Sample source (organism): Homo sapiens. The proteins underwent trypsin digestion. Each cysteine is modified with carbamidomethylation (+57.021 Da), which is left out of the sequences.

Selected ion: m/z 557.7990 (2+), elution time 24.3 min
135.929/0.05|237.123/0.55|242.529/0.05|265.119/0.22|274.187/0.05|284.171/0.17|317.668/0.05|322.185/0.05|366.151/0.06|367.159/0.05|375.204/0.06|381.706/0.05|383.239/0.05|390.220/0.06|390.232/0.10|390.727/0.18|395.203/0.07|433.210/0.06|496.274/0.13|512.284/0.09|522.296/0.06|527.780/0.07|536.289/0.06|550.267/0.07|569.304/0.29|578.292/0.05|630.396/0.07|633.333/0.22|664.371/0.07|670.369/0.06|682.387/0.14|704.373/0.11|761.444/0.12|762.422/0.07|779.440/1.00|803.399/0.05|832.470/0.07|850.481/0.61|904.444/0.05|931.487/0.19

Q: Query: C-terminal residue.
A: It is lysine (K).

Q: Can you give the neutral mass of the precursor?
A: The calculation (m/z − 1.00728) × 2 returns 1113.583 Da.

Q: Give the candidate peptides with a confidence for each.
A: TYAPIGEVHK - confident, 99%

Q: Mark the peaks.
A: 284.171 -> y2+, 383.239 -> y3+, 512.284 -> y4+, 569.304 -> y5+, 682.387 -> y6+, 779.440 -> y7+, 390.220 -> y7++, 850.481 -> y8+, 265.119 -> b2+, 433.210 -> b4+, 664.371 -> y6-H2O+, 761.444 -> y7-H2O+, 762.422 -> y7-NH3+, 381.706 -> y7-NH3++, 832.470 -> y8-H2O+, 237.123 -> a2+, 496.274 -> internal-PIGEV, 633.333 -> internal-PIGEVH

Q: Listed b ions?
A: b2 and b4.